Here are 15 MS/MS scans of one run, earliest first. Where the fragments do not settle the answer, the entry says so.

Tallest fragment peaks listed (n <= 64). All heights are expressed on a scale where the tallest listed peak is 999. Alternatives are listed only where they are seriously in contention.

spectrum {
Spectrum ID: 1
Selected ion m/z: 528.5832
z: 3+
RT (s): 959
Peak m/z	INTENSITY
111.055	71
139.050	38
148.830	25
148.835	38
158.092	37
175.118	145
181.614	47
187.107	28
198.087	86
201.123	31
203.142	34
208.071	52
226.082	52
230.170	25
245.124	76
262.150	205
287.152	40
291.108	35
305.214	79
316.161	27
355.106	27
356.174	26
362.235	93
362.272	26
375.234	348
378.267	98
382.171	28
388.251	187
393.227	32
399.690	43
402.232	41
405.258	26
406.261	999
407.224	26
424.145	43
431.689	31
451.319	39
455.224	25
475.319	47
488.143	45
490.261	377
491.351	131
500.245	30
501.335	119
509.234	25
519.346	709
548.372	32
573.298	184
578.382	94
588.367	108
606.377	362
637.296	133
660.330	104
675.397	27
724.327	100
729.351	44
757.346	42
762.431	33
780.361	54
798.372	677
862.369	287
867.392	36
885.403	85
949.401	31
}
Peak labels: {"y1 +R": 175.118, "y2 +S": 262.150, "y3 +L": 375.234, "y4 +D": 490.261, "y5 +M(+15.99)": 637.296, "y6 +S": 724.327, "b1 +(+304.21)-T": 406.261, "b2 +L": 519.346, "b3 +S": 606.377, "y1-NH3": 158.092, "y2-NH3": 245.124, "y5-CH4SO": 573.298, "y6-CH4SO": 660.330, "b2-H2O": 501.335, "b3-H2O": 588.367, "b4-H2O": 675.397, "b5-H3PO4": 762.431, "a1": 378.267, "a2": 491.351, "a3": 578.382, "internal-LS": 201.123, "whole tag": 305.214}
Top hit: (+304.21)-TLSSS(+79.97)SM(+15.99)DLSR, probability 65% or (+304.21)-TLSS(+79.97)SSM(+15.99)DLSR, probability 25% or (+304.21)-TLS(+79.97)SSSM(+15.99)DLSR, probability 5%

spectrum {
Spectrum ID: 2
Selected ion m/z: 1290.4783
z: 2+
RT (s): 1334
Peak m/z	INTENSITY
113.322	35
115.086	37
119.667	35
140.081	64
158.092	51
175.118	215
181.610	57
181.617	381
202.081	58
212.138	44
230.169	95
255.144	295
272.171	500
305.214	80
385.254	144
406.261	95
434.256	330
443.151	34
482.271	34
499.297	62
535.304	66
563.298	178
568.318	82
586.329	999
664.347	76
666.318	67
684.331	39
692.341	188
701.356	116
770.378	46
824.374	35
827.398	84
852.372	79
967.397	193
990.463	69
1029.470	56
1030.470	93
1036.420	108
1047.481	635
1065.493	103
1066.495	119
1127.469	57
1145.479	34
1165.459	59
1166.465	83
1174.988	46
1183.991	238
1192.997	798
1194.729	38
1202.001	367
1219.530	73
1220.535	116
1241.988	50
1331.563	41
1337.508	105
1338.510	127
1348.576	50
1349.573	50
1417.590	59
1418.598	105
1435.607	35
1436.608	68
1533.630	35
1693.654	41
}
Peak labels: {"y1 +R": 175.118, "y2 +P": 272.171, "y3 +I": 385.254, "y4 +N": 499.297, "y5 +S": 586.329, "y6 +D": 701.356, "b1 +(+304.21)-E": 434.256, "b2 +E": 563.298, "b3 +E": 692.341, "b4 +C(+57.02)": 852.372, "b5 +D": 967.397, "y1-NH3": 158.092, "y2-NH3": 255.144, "y4-NH3": 482.271, "y5-H2O": 568.318, "y6-NH3": 684.331, "y7-H3PO4": 770.378, "y8-H3PO4": 827.398, "y9-H3PO4": 990.463, "y10-H3PO4": 1047.481, "y12-H3PO4": 1219.530, "y13-H3PO4": 1348.576, "b6-H3PO4": 1036.420, "b7-H3PO4": 1165.459, "b9-H3PO4": 1337.508, "a1": 406.261, "a2": 535.304, "a3": 664.347, "a4": 824.374, "internal-SN": 202.081, "whole tag": 305.214, "b7-H3PO4 iso1": 1166.465, "b9-H3PO4 iso1": 1338.510, "y13-H3PO4 iso1": 1349.573}
Top hit: (+304.21)-EEEC(+57.02)DS(+79.97)EGDGYGS(+79.97)DSNIPR, probability 99%
Order not fixed by the main ion series: S6-S13

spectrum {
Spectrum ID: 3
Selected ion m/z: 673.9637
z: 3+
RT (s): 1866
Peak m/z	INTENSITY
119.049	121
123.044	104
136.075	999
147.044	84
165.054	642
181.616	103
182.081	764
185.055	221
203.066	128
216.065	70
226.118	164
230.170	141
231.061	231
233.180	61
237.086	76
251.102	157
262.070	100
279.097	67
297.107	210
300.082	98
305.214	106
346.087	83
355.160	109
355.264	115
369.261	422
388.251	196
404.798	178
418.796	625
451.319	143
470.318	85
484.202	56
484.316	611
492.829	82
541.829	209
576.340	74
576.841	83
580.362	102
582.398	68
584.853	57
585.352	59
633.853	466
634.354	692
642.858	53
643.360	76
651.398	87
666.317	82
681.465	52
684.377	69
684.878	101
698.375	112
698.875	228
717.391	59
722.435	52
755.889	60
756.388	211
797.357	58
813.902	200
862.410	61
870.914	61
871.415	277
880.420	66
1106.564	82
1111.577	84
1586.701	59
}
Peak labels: {"y1 +Y": 182.081, "y2 +D": 297.107, "b1²⁺ +(+304.21)-K(+304.21)": 369.261, "b2²⁺ +V": 418.796, "b3²⁺ +M": 484.316, "b4²⁺ +D": 541.829, "y2-H2O": 279.097, "b5-H3PO4²⁺": 576.340, "b6-H3PO4²⁺": 633.853, "b7-H3PO4²⁺": 698.375, "b8-H3PO4²⁺": 755.889, "b10-H3PO4²⁺": 870.914, "internal-DD-CO": 203.066, "internal-DD": 231.061, "internal-DDD": 346.087, "imm. Y": 136.075, "whole tag": 305.214, "b5-H3PO4²⁺ iso1": 576.841, "b6-H3PO4²⁺ iso1": 634.354}
Top hit: (+304.21)-K(+304.21)VMDS(+79.97)DEDDDY, probability 99%
Order not fixed by the main ion series: S5-D9

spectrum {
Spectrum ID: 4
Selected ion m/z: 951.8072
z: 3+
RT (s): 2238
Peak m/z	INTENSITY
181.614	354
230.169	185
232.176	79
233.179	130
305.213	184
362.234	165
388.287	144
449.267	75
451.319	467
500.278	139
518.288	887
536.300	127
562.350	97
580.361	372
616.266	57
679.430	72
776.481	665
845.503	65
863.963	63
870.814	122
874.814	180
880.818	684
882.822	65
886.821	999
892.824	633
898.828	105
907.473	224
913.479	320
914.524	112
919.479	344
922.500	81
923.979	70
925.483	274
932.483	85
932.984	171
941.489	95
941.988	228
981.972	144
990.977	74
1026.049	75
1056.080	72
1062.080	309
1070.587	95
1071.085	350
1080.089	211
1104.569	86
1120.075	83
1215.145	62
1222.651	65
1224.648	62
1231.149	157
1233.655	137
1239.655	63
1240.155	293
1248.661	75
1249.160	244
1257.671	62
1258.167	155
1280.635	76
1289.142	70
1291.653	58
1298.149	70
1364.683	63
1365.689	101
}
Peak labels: {"y1 +K(+304.21)": 451.319, "y2 +E": 580.361, "y3 +V": 679.430, "y4 +P": 776.481, "b1 +(+304.21)-G": 362.234, "b2 +S": 449.267, "b3 +S(+79.97)": 616.266, "y2-H2O": 562.350, "y5-H3PO4": 845.503, "y18-H3PO4²⁺": 1070.587, "b3-H3PO4": 518.288, "whole tag": 305.213}
Top hit: (+304.21)-GSS(+79.97)PSIRPIQGSQGSSS(+79.97)PVEK(+304.21), probability 40% or (+304.21)-GSS(+79.97)PSIRPIQGS(+79.97)QGSSSPVEK(+304.21), probability 10% or (+304.21)-GSS(+79.97)PS(+79.97)IRPIQGSQGSSSPVEK(+304.21), probability 10% or (+304.21)-GSSPSIRPIQGSQGSS(+79.97)S(+79.97)PVEK(+304.21), probability 5%

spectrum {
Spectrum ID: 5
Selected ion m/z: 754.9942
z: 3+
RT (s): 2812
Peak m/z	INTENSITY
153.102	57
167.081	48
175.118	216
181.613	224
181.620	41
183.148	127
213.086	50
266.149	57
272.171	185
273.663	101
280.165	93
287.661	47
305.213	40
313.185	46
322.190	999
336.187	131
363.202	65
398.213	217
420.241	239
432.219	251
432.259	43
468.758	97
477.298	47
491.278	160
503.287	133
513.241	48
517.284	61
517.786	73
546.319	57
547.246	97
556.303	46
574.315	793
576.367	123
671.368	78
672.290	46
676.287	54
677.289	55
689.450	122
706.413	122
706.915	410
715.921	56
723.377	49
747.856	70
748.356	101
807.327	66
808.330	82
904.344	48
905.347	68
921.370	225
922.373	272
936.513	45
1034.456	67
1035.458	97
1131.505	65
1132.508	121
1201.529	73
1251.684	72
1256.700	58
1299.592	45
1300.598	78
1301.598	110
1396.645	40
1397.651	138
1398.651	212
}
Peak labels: {"y1 +R": 175.118, "y3 +QE": 432.219, "y4 +D": 547.246, "y5 +E": 676.287, "y6 +M": 807.327, "y7 +N": 921.370, "y8 +I": 1034.456, "y9 +P": 1131.505, "y15²⁺": 922.373, "b1 +(+304.21)-D": 420.241, "b2 +A": 491.278, "b3 +T(+79.97)": 672.290, "y7-NH3": 904.344, "y11-H3PO4": 1299.592, "y12-H3PO4": 1396.645, "b3-H3PO4": 574.315, "b4-H3PO4": 671.368, "whole tag": 305.213}
Top hit: (+304.21)-DAT(+79.97)PPVS(+79.97)PINMEDQER, probability 99%
Order not fixed by the main ion series: P4-S7, Q14-E15

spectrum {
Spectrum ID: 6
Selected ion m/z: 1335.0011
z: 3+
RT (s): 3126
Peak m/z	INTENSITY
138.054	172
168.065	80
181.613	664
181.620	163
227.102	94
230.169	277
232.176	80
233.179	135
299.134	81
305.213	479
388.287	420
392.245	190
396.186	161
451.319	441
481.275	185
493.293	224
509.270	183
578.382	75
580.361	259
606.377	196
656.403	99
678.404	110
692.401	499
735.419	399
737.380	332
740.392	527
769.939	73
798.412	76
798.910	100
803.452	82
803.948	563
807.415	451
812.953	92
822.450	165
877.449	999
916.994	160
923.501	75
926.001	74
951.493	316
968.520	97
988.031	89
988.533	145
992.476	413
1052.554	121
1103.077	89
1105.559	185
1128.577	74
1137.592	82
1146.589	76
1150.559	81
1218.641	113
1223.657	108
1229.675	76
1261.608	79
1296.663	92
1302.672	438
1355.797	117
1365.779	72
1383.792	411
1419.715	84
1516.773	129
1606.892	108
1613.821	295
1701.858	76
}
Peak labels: {"y1 +K(+304.21)": 451.319, "y2 +E": 580.361, "y3 +C(+57.02)": 740.392, "y4 +H": 877.449, "y5 +D": 992.476, "y6 +I": 1105.559, "y7 +I": 1218.641, "y9 +SN": 1419.715, "y10 +P": 1516.773, "y11 +P": 1613.821, "y11²⁺": 807.415, "b1 +(+304.21)-S": 392.245, "b2 +T": 493.293, "b3 +L": 606.377, "b4 +E": 735.419, "b5 +S": 822.450, "b6 +E": 951.493, "b7 +K(+304.21)": 1383.792, "b7²⁺": 692.401, "y11-H2O²⁺": 798.412, "y21-H3PO4²⁺": 1261.608, "b7-H2O": 1365.779, "b10-H3PO4": 1606.892, "b10-H3PO4²⁺": 803.948, "b12-H3PO4²⁺": 916.994, "b14-H3PO4²⁺": 988.031, "b15-H3PO4²⁺": 1052.554, "b16-H3PO4²⁺": 1103.077, "b17-H3PO4²⁺": 1146.589, "a3": 578.382, "a6": 923.501, "a7": 1355.797, "internal-PE": 227.102, "internal-PSN": 299.134, "internal-PPSN": 396.186, "internal-PPSNI": 509.270, "whole tag": 305.213, "y11-H2O²⁺ iso1": 798.910, "b14-H3PO4²⁺ iso1": 988.533}
Top hit: (+304.21)-STLESEK(+304.21)PGS(+79.97)PEAAETSPPSNIIDHC(+57.02)EK(+304.21), probability 99%
Order not fixed by the main ion series: P8-S17, S20-N21

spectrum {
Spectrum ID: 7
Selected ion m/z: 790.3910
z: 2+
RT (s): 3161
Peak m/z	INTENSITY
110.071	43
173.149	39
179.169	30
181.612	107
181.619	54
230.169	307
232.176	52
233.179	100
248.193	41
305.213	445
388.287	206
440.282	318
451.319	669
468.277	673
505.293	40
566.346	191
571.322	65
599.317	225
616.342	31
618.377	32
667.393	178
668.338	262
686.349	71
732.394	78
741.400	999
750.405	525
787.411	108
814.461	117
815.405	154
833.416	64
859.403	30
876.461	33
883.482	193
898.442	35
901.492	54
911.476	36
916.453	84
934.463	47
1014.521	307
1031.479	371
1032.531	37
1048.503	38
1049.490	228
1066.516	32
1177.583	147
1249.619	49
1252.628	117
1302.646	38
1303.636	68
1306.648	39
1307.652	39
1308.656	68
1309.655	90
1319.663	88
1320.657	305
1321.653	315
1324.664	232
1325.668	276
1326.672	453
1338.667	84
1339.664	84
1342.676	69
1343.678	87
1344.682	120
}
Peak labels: {"y1 +K(+304.21)": 451.319, "y2 +D": 566.346, "y3 +T": 667.393, "y4 +F": 814.461, "b1 +(+304.21)-Y": 468.277, "b2 +M": 599.317, "y5-H3PO4": 883.482, "y6-H3PO4": 1014.521, "b3-H3PO4": 668.338, "b4-H3PO4": 815.405, "b5-H3PO4": 916.453, "b6-H3PO4": 1031.479, "a1": 440.282, "a2": 571.322, "precursor-H3PO4²⁺": 741.400, "whole tag": 305.213}
Top hit: (+304.21)-YMS(+79.97)FTDK(+304.21), probability 98%
Order not fixed by the main ion series: none

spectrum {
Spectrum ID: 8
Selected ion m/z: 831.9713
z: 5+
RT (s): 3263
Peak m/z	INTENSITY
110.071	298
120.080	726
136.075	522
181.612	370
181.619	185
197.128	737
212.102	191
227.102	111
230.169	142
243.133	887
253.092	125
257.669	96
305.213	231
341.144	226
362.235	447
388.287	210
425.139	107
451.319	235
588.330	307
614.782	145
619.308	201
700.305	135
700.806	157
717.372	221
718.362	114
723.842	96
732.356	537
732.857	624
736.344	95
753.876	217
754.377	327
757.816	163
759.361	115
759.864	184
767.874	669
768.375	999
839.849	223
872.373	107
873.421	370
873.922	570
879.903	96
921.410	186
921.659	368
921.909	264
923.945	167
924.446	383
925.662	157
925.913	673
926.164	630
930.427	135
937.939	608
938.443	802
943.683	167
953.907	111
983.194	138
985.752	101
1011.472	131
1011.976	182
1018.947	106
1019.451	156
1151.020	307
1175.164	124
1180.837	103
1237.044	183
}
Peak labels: {"b1 +(+304.21)-G": 362.235, "b3 +PE": 588.330, "b4 +E": 717.372, "b8²⁺": 619.308, "b10²⁺ +PE": 732.356, "b11²⁺ +A": 767.874, "b13²⁺ +PN": 873.421, "b14²⁺ +E": 937.939, "b15²⁺ +F": 1011.472, "y2-H2O": 243.133, "y13-H2O²⁺": 879.903, "b10-NH3²⁺": 723.842, "b11-NH3²⁺": 759.361, "internal-PNE": 341.144, "internal-DGDH": 425.139, "imm. H": 110.071, "imm. F": 120.080, "imm. Y": 136.075, "whole tag": 305.213, "b10²⁺ iso1": 732.857, "b11-NH3²⁺ iso1": 759.864, "b11²⁺ iso1": 768.375, "b13²⁺ iso1": 873.922, "b14²⁺ iso1": 938.443, "b15²⁺ iso1": 1011.976}
Top hit: (+304.21)-GPEENYSRPEAPNEFY(+79.97)DGDHDNDK(+304.21)ESDVEI, probability 55% or (+304.21)-GPEENYSRPEAPNEFYDGDHDNDK(+304.21)ES(+79.97)DVEI, probability 30%

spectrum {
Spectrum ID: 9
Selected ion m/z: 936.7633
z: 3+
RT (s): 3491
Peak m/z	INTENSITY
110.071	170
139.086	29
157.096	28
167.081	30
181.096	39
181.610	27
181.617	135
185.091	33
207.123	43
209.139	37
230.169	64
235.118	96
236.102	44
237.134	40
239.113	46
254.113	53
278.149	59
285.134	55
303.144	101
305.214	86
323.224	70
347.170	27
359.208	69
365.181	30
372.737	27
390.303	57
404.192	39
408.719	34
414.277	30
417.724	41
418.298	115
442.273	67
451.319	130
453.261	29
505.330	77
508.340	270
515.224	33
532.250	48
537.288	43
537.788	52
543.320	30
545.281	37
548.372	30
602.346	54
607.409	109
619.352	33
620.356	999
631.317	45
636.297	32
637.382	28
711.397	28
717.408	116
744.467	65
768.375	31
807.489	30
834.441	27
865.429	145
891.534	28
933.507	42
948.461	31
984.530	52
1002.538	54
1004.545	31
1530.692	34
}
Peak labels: {"y2 +HF": 303.144, "y3 +T": 404.192, "y4 +Q": 532.250, "y5 +V": 631.317, "y6 +H": 768.375, "y7 +P": 865.429, "b1 +(+304.21)-L": 418.298, "b2 +S": 505.330, "b3 +D": 620.356, "b4 +P": 717.408, "b7 +PTS": 1002.538, "y2-H2O": 285.134, "y4-NH3": 515.224, "b3-H2O": 602.346, "b7-H2O": 984.530, "a1": 390.303, "internal-SP-CO": 157.096, "internal-SP-H2O": 167.081, "internal-SP": 185.091, "internal-PH-CO": 207.123, "internal-HV-CO": 209.139, "internal-PH": 235.118, "internal-HV": 237.134, "internal-TH": 239.113, "imm. H": 110.071, "whole tag": 305.214}
Top hit: (+304.21)-LSDPPTSPSS(+79.97)PSQM(+15.99)MPHVQTHF, probability 50% or (+304.21)-LSDPPTSPSSPS(+79.97)QM(+15.99)MPHVQTHF, probability 20% or (+304.21)-LSDPPTSPS(+79.97)SPSQM(+15.99)MPHVQTHF, probability 15% or (+304.21)-LSDPPTSPS(+79.97)SPSQMM(+15.99)PHVQTHF, probability 10%

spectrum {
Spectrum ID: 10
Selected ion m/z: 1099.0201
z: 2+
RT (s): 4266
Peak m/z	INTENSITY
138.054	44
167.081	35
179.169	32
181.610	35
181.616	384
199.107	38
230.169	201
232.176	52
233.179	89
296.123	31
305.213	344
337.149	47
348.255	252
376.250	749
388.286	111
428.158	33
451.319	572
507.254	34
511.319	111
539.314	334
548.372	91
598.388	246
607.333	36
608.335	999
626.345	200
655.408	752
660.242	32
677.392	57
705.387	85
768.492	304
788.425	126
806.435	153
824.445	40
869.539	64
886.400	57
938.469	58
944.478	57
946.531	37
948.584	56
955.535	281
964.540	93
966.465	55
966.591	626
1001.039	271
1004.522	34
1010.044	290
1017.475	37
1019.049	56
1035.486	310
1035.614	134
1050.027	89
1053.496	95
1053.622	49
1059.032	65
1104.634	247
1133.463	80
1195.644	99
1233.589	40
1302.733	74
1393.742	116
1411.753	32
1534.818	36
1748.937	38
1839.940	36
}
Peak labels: {"y1 +K(+304.21)": 451.319, "y2 +F": 598.388, "y3 +G": 655.408, "y4 +L": 768.492, "y5 +T": 869.539, "y6 +P": 966.591, "b1 +(+304.21)-A": 376.250, "b2 +Y": 539.314, "y6-H2O": 948.584, "y7-H3PO4": 1035.614, "y8-H3PO4": 1195.644, "y10-H3PO4": 1393.742, "b3-H3PO4": 608.335, "b4-H3PO4": 705.387, "b5-H3PO4": 806.435, "b5-H2O": 886.400, "b6-H3PO4": 966.465, "b7-H3PO4": 1133.463, "a1": 348.255, "a2": 511.319, "precursor-H3PO4²⁺": 1050.027, "internal-PT": 199.107, "whole tag": 305.213}
Top hit: (+304.21)-AYS(+79.97)PTC(+57.02)S(+79.97)PTLGFK(+304.21), probability 95%
Order not fixed by the main ion series: S3-S7

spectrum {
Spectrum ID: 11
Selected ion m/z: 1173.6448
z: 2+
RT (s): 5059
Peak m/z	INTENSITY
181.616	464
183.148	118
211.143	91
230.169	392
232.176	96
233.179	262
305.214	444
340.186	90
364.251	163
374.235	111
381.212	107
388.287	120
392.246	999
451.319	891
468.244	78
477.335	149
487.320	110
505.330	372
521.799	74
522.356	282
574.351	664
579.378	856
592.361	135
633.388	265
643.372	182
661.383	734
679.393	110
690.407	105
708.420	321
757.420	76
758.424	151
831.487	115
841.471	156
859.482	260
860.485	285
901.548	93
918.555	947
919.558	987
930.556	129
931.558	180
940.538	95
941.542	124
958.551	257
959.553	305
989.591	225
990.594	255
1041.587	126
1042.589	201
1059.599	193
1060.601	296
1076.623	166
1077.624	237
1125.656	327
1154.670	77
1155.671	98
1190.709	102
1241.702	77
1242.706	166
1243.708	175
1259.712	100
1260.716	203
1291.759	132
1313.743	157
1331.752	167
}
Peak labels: {"y1 +K(+304.21)": 451.319, "y2 +A": 522.356, "y3 +G": 579.378, "y4 +E": 708.420, "y6 +PL": 918.555, "y7 +A": 989.591, "y8 +S": 1076.623, "b1 +(+304.21)-S": 392.246, "b2 +L": 505.330, "b3 +S": 592.361, "b4 +S": 679.393, "y4-H2O": 690.407, "b2-H2O": 487.320, "b3-H2O": 574.351, "b4-H2O": 661.383, "b6-H3PO4": 859.482, "b7-H3PO4": 958.551, "b8-H3PO4": 1059.599, "b10-H3PO4": 1259.712, "a1": 364.251, "a2": 477.335, "internal-PL-CO": 183.148, "internal-PL": 211.143, "internal-PLE": 340.186, "internal-PLEGA": 468.244, "whole tag": 305.214, "b6-H3PO4 iso1": 860.485, "y6 iso1": 919.558, "b7-H3PO4 iso1": 959.553, "y7 iso1": 990.594}
Top hit: (+304.21)-SLSSPT(+79.97)VTLSAPLEGAK(+304.21), probability 55% or (+304.21)-SLSS(+79.97)PTVTLSAPLEGAK(+304.21), probability 20% or (+304.21)-SLSSPTVT(+79.97)LSAPLEGAK(+304.21), probability 15% or (+304.21)-SLSSPTVTLS(+79.97)APLEGAK(+304.21), probability 5%

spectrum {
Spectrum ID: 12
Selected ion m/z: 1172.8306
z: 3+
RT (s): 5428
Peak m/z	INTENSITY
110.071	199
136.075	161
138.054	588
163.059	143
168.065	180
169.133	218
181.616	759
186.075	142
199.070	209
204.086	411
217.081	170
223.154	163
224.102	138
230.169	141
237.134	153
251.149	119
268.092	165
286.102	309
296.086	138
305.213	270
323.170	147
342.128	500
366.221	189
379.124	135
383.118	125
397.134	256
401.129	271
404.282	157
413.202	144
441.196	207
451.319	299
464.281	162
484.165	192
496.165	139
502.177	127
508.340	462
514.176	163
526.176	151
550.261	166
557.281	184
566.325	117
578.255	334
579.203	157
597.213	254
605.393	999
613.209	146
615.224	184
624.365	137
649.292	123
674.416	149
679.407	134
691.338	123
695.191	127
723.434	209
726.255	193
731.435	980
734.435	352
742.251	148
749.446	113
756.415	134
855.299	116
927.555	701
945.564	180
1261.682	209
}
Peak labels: {"y1 +K(+304.21)": 451.319, "y2 +G": 508.340, "y3 +P": 605.393, "y4-H3PO4": 674.416, "y5-H3PO4": 731.435, "y5-H3PO4²⁺": 366.221, "y7-H3PO4": 927.555, "y7-H3PO4²⁺": 464.281, "y11-H3PO4": 1261.682, "y13-H3PO4²⁺": 756.415, "b5-H3PO4": 514.176, "b6-H3PO4": 615.224, "b6-H2O": 695.191, "internal-PED": 342.128, "internal-PEDV": 441.196, "internal-PEDVH": 578.255, "internal-PEDVHL": 691.338, "imm. H": 110.071, "imm. Y": 136.075, "whole tag": 305.213}
Top hit: (+42.01)-ASES(+79.97)DTEEFYDAPEDVHLGGGYPVGS(+79.97)PGK(+304.21), probability 60% or (+42.01)-AS(+79.97)ESDTEEFYDAPEDVHLGGGYPVGS(+79.97)PGK(+304.21), probability 25%

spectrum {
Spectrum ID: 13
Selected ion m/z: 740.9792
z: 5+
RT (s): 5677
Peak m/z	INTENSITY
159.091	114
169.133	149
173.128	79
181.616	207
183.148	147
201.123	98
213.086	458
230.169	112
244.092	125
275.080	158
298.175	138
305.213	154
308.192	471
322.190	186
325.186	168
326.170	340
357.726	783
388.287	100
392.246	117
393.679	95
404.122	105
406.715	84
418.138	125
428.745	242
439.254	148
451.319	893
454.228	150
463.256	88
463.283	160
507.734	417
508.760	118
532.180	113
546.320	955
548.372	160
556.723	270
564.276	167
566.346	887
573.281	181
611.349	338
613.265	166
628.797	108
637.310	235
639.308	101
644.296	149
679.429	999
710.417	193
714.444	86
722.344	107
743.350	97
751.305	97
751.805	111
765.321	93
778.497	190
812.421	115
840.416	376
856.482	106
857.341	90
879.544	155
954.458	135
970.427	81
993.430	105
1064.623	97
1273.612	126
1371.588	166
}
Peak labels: {"y1 +K(+304.21)": 451.319, "y2 +D": 566.346, "y3 +L": 679.429, "y4 +V": 778.497, "y5 +T": 879.544, "y7 +GQ": 1064.623, "b1 +(+304.21)-S": 392.246, "b2 +A": 463.283, "b3 +T(+79.97)": 644.296, "b5 +PV": 840.416, "b6 +N": 954.458, "b9 +C(+57.02)EQ": 1371.588, "b3-H3PO4": 546.320, "b6-H3PO4": 856.482, "b9-H3PO4": 1273.612, "a5": 812.421, "internal-PIN": 325.186, "internal-PDI": 326.170, "internal-NC(+57.02)E": 404.122, "internal-C(+57.02)EQ": 418.138, "internal-PDIL": 439.254, "internal-QPDI": 454.228, "internal-NC(+57.02)EQ": 532.180, "internal-PINEGQ": 639.308, "whole tag": 305.213}
Top hit: (+304.21)-SAT(+79.97)PVNC(+57.02)EQPDILVSSTPINEGQTVLDK(+304.21), probability 90%
Order not fixed by the main ion series: P4-V5, C7-Q9, P10-E21, G22-Q23

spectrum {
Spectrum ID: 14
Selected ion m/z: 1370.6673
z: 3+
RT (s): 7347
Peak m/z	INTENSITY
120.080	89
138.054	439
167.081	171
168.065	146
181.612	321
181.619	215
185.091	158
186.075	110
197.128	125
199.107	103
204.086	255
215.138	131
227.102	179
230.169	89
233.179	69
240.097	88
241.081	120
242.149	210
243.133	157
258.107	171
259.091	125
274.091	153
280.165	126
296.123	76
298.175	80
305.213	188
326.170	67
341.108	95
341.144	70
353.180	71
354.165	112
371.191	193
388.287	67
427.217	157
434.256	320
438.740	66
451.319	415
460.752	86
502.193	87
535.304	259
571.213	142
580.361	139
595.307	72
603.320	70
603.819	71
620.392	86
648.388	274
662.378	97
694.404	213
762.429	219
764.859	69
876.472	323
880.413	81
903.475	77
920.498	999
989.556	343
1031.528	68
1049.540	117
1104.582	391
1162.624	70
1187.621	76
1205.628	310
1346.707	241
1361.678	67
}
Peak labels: {"y1 +K(+304.21)": 451.319, "y2 +E": 580.361, "y3 +N": 694.404, "y5 +PE": 920.498, "y5²⁺": 460.752, "y6 +E": 1049.540, "y7 +L": 1162.624, "y9 +PS": 1346.707, "b1 +(+304.21)-E": 434.256, "b2 +T": 535.304, "b3 +I": 648.388, "b4 +N": 762.429, "b5 +N": 876.472, "b6 +L": 989.556, "b7 +D": 1104.582, "b8 +T": 1205.628, "y5-NH3": 903.475, "y6-H2O": 1031.528, "b8-H2O": 1187.621, "b10-H3PO4": 1361.678, "a3": 620.392, "internal-PS-H2O": 167.081, "internal-PS": 185.091, "internal-TI-H2O": 197.128, "internal-EP-CO": 199.107, "internal-TI": 215.138, "internal-EP": 227.102, "internal-QE-H2O": 240.097, "internal-EE-H2O": 241.081, "internal-LQ": 242.149, "internal-EI": 243.133, "internal-QE": 258.107, "internal-EE": 259.091, "internal-PSL-H2O": 280.165, "internal-PSL": 298.175, "internal-PEN": 341.144, "internal-LQE-H2O": 353.180, "internal-LQE": 371.191, "internal-EPSL": 427.217, "imm. F": 120.080, "whole tag": 305.213}
Top hit: (+304.21)-ETINNLDTSS(+79.97)SDFTILQEIEEPSLEPENEK(+304.21), probability 45% or (+304.21)-ETINNLDTS(+79.97)SSDFTILQEIEEPSLEPENEK(+304.21), probability 20% or (+304.21)-ETINNLDTSSS(+79.97)DFTILQEIEEPSLEPENEK(+304.21), probability 20% or (+304.21)-ETINNLDTSSSDFT(+79.97)ILQEIEEPSLEPENEK(+304.21), probability 10%

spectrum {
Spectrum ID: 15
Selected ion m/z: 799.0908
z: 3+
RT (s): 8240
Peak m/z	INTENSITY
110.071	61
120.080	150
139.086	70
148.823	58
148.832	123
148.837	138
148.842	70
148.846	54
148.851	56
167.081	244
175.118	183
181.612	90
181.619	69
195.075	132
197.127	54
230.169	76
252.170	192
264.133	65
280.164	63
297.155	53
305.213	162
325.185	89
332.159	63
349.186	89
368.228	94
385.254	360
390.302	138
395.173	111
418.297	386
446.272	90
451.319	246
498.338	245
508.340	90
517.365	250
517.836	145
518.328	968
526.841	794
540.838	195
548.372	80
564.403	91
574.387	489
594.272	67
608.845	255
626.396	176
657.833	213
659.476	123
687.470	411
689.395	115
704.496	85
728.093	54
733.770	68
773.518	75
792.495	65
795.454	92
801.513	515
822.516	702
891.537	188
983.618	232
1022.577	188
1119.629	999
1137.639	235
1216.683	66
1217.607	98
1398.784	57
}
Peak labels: {"y1 +R": 175.118, "y3 +PL": 385.254, "y4 +L": 498.338, "y5 +Q": 626.396, "y7 +PV": 822.516, "y10 +PMS(+79.97)": 1217.607, "y11²⁺ +P": 657.833, "b1 +(+304.21)-L": 418.297, "b2 +V": 517.365, "b3 +G": 574.387, "b4 +L": 687.470, "b5 +N": 801.513, "y3-NH3": 368.228, "y8-H3PO4": 891.537, "y8-H3PO4²⁺": 446.272, "y9-H3PO4": 1022.577, "y10-H3PO4": 1119.629, "y11-H3PO4": 1216.683, "y11-H3PO4²⁺": 608.845, "b7-H3PO4": 983.618, "a1": 390.302, "a4": 659.476, "a5": 773.518, "internal-PV": 197.127, "internal-PVQ": 325.185, "whole tag": 305.213}
Top hit: (+304.21)-LVGLNLS(+79.97)PPMS(+79.97)PVQLPLR, probability 99%
Order not fixed by the main ion series: L6-S7, P9-S11, P12-V13, P16-L17

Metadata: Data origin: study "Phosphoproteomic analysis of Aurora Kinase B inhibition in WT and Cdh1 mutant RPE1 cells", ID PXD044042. The sample was obtained from Homo sapiens. The sample: strain: RPE1; material: cells; tmt mix: wild type and Cdh1 mutant, barasertib and untreated. The peptides come from proteins digested with trypsin. How were the spectra acquired? On Orbitrap Eclipse, using HCD.